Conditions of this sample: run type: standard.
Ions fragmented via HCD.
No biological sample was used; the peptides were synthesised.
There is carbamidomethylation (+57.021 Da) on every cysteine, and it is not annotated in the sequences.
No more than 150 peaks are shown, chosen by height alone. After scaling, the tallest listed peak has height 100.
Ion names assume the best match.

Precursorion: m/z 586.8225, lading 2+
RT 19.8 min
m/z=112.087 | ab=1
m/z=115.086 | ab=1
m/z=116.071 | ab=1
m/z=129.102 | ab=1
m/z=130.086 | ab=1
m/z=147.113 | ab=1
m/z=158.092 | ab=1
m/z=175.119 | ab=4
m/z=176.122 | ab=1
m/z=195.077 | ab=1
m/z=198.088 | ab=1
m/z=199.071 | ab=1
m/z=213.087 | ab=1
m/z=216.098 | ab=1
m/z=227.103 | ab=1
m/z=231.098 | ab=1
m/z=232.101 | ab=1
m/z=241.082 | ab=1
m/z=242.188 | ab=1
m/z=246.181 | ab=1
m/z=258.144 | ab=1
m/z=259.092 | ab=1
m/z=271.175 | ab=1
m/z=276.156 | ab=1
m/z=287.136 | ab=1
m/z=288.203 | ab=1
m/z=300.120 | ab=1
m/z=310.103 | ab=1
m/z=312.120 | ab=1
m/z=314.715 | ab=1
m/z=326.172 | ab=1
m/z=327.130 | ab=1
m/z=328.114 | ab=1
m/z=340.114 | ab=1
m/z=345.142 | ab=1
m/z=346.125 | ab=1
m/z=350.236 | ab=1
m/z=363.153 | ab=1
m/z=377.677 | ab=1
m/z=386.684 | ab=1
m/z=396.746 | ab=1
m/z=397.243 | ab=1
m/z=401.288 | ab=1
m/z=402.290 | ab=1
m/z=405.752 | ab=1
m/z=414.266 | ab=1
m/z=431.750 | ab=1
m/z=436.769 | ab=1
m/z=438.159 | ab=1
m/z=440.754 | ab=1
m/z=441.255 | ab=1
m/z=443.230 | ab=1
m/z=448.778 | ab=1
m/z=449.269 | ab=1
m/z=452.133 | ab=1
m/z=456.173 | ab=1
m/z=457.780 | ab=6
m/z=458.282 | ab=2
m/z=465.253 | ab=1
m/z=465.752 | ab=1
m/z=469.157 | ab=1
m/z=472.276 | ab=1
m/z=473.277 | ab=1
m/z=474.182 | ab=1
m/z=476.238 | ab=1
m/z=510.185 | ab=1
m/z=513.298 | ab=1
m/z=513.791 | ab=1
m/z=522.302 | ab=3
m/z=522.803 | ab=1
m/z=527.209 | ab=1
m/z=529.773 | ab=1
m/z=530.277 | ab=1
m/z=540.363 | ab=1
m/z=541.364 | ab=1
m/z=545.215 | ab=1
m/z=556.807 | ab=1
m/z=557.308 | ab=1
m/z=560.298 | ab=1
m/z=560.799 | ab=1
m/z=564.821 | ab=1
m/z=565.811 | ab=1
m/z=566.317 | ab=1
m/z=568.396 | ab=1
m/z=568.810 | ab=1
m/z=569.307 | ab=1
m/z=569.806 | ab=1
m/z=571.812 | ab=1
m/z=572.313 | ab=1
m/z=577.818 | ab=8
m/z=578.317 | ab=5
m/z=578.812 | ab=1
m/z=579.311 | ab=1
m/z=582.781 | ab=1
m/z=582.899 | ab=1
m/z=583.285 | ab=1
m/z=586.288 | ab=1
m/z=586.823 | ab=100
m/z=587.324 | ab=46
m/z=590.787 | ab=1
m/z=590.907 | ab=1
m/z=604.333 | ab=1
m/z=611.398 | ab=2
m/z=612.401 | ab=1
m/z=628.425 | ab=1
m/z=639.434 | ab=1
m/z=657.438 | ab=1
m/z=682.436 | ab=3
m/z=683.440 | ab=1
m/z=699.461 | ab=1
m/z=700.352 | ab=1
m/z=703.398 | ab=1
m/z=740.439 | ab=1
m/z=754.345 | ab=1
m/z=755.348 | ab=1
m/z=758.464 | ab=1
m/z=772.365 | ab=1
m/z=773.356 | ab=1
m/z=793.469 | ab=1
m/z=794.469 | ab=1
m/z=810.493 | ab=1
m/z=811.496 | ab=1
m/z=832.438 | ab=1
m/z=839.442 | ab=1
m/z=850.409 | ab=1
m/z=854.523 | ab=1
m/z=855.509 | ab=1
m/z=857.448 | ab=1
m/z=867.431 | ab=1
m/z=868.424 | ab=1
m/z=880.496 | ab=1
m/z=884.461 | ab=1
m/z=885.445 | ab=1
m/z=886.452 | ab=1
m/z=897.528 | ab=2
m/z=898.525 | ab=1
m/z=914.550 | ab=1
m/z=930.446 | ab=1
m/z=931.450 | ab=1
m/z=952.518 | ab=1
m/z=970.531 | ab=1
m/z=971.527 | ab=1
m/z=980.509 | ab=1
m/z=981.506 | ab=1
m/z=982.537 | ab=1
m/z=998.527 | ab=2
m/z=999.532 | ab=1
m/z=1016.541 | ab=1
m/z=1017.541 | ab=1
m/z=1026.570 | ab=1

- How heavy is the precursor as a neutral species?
  1171.630 Da, i.e. (m/z − 1.00728) × 2.

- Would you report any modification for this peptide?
  No, there is none to report.

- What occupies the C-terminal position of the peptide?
  The residue is arginine (R).

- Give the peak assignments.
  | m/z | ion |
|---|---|
| 175.12 | y1 |
| 288.20 | y2 |
| 401.29 | y3 |
| 628.43 | y5 |
| 314.72 | y5^2+ |
| 699.46 | y6 |
| 350.24 | y6^2+ |
| 414.27 | y7^2+ |
| 914.55 | y8 |
| 457.78 | y8^2+ |
| 522.30 | y9^2+ |
| 259.09 | b2 |
| 346.13 | b3 |
| 474.18 | b4 |
| 545.22 | b5 |
| 772.37 | b7 |
| 386.68 | b7^2+ |
| 885.45 | b8 |
| 443.23 | b8^2+ |
| 998.53 | b9 |
| 158.09 | y1-17 |
| 271.18 | y2-17 |
| 540.36 | y4-17 |
| 611.40 | y5-17 |
| 682.44 | y6-17 |
| 810.49 | y7-17 |
| 405.75 | y7-17^2+ |
| 897.53 | y8-17 |
| 448.78 | y8-18^2+ |
| 449.27 | y8-17^2+ |
| 1026.57 | y9-17 |
| 513.30 | y9-18^2+ |
| 513.79 | y9-17^2+ |
| 241.08 | b2-18 |
| 328.11 | b3-18 |
| 456.17 | b4-18 |
| 527.21 | b5-18 |
| 754.35 | b7-18 |
| 377.68 | b7-18^2+ |
| 867.43 | b8-18 |
| 980.51 | b9-18 |
| 231.10 | a2 |
| 857.45 | a8 |
| 970.53 | a9 |
| 577.82 | prec-18^2+ |
| 586.82 | prec^2+ |
| 198.09 | SQ-18 internal |
| 216.10 | SQ internal |
| 287.14 | SQA internal |
| 327.13 | ESQ-18 internal |
| 345.14 | ESQ internal |
| 112.09 | imm(R-17) |
| 176.12 | y1 isotope |
| 232.10 | a2 isotope |
| 402.29 | y3 isotope |
| 458.28 | y8^2+ isotope |
| 522.80 | y9^2+ isotope |
| 541.36 | y4-17 isotope |
| 578.32 | prec-18^2+ isotope |
| 587.32 | prec^2+ isotope |
| 612.40 | y5-17 isotope |
| 683.44 | y6-17 isotope |
| 755.35 | b7-18 isotope |
| 811.50 | y7-17 isotope |
| 886.45 | b8 isotope |
| 898.53 | y8-17 isotope |
| 971.53 | a9 isotope |
| 981.51 | b9-18 isotope |
| 999.53 | b9 isotope |

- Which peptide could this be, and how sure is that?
  EESQAARIIR
How sure: confident

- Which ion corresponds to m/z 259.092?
  The ion at m/z 259.092 is b2, corresponding to the first 2 residues (EE), charge 1+.

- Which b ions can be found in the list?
  b2, b3, b4, b5, b7, b8 and b9.

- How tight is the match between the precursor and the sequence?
  Compared with the calculated m/z (586.8227), the error amounts to -0.4 ppm.